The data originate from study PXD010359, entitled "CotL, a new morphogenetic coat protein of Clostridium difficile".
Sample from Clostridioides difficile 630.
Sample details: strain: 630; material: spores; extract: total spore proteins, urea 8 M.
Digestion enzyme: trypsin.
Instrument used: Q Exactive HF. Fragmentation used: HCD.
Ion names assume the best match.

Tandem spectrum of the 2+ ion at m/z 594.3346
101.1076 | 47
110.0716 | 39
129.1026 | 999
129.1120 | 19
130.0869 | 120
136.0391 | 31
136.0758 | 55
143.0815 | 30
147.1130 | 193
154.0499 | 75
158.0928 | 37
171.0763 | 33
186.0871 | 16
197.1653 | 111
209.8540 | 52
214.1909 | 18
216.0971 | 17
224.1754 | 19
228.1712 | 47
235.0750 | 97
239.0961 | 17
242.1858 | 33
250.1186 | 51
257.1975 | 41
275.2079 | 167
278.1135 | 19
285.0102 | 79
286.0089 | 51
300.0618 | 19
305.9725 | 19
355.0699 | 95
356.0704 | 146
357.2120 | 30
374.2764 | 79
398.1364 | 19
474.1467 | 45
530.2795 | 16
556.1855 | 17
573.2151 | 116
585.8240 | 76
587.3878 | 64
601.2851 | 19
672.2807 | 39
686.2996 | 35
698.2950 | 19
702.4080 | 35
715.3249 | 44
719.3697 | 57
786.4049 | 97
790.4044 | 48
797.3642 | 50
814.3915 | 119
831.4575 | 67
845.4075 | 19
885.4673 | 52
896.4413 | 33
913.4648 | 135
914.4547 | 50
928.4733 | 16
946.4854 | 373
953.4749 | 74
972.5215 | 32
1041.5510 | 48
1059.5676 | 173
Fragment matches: y1 at 147.1130, y2 at 275.2079, y3 at 374.2764, y5 at 587.3878, y6 at 702.4080, y7 at 831.4575, y8 at 946.4854, y9 at 1059.5676, b2 at 242.1858, b3 at 357.2120, b5 at 601.2851, b6 at 715.3249, b7 at 814.3915, b8 at 913.4648, b9 at 1041.5510, y1-H2O at 129.1026, y1-NH3 at 130.0869, y2-H2O at 257.1975, y8-H2O at 928.4733, b2-H2O at 224.1754, b6-NH3 at 698.2950, b7-NH3 at 797.3642, b8-NH3 at 896.4413, a1 at 101.1076, a2 at 214.1909, a8 at 885.4673, precursor-NH3^2 at 585.8240, int(VK) at 228.1712, int(DEN(+0.98)N) at 474.1467
ID: KIDEN(+0.98)NVVKK, probability 0.98
Modified residues: deamidation on N5; Precursor error: -0.9 ppm; Matched intensity: 65%; Bonds covered: 9 of 9; Taxon: Clostridioides difficile; Precursor neutral mass: 1186.655 Da